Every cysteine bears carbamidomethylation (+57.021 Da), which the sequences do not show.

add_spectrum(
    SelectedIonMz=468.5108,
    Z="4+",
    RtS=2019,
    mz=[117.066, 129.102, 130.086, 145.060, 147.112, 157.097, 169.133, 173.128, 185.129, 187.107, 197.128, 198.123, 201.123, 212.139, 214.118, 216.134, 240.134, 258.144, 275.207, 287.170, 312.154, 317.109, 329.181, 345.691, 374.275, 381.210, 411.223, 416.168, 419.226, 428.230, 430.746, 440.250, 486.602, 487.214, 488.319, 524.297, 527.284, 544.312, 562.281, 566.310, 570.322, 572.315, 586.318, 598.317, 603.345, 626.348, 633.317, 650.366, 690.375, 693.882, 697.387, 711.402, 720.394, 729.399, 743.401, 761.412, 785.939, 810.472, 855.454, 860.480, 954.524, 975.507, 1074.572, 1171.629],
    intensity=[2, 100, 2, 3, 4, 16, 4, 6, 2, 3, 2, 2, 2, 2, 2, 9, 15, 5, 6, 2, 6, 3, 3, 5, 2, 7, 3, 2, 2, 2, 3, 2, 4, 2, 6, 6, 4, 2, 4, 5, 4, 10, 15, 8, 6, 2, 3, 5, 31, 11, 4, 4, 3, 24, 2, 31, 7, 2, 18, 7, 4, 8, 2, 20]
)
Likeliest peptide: GVGSLASKPVDVASDNVKK (confidence 99%)
Monoisotopic mass: 1870.0160 Da | Cleavages seen: 17 of 18 | From protein: Trimeric intracellular cation channel type B (TMEM38B, Q9NVV0) | Species: Homo sapiens | Precursor neutral mass: 1870.014 Da | Stretches of unproven order: G1-V2
Annotation:
  117.07 int GS-CO
  129.10 a2
  130.09 y1-NH3
  145.06 int GS
  147.11 y1
  157.10 b2
  169.13 int PV-CO
  173.13 int SL-CO
  185.13 int LA
  197.13 int PV
  198.12 int SK-H2O
  201.12 int SL
  214.12 b3
  216.13 int SK
  240.13 int GSL-H2O
  258.14 int GSL
  275.21 y2
  287.17 int ASK
  312.15 int PVD
  317.11 int SDN
  329.18 int GSLA
  345.69 y6++
  374.28 y3
  381.21 y7++
  411.22 int PVDV
  430.75 y8++
  440.25 b10-NH3++
  486.60 y14+++
  488.32 y4
  524.30 y15+++
  586.32 y11++
  603.35 y5
  650.37 y12++
  690.38 y6
  693.88 y13++
  720.39 y14-H2O++
  729.40 y14++
  743.40 y7-H2O
  761.41 y7
  785.94 y15++
  860.48 y8
  975.51 y9
  1074.57 y10
  1171.63 y11

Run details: The sample was prepared from Homo sapiens. The data were collected using HCD fragmentation.